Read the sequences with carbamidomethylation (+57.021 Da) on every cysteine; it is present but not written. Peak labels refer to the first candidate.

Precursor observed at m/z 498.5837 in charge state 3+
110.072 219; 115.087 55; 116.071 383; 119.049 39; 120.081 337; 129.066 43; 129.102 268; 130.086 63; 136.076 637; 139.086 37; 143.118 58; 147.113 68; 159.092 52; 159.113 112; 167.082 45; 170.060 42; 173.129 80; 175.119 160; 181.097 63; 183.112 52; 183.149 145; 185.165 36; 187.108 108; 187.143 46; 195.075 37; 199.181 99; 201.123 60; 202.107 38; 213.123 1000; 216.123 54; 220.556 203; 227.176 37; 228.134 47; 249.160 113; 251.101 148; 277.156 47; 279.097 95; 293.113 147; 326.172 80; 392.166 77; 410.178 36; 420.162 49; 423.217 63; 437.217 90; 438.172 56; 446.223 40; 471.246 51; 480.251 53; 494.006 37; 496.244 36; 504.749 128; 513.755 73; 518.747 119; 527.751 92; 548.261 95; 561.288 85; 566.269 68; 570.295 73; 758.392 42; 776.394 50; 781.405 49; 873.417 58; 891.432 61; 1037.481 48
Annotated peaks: 110.072 immonium H | 116.071 y1 | 136.076 immonium Y | 213.123 y2 | 228.134 int LN | 249.160 int YL-28 | 251.101 int DY-28 | 277.156 int YL | 279.097 int DY | 326.172 int PID | 410.178 a4 | 420.162 b4-18 | 437.217 b8-18(2+) | 438.172 b4 | 446.223 b8(2+) | 518.747 b9-18(2+) | 527.751 b9(2+) | 548.261 b5-18 | 566.269 b5 | 758.392 b7-18 | 873.417 b8-18 | 891.432 b8 | 1037.481 b9-17
ID: EGNHKPIDYLNPP
How sure: 99%
Mods: none; Chemical formula: C67H100N18O21; Calculated monoisotopic mass: 1492.7310 Da; Precursor error: -1.2 ppm; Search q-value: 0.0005; Neutral mass: 1492.729 Da

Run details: Protease for the digest: trypsin. Run on Q Exactive HF, fragmented with HCD.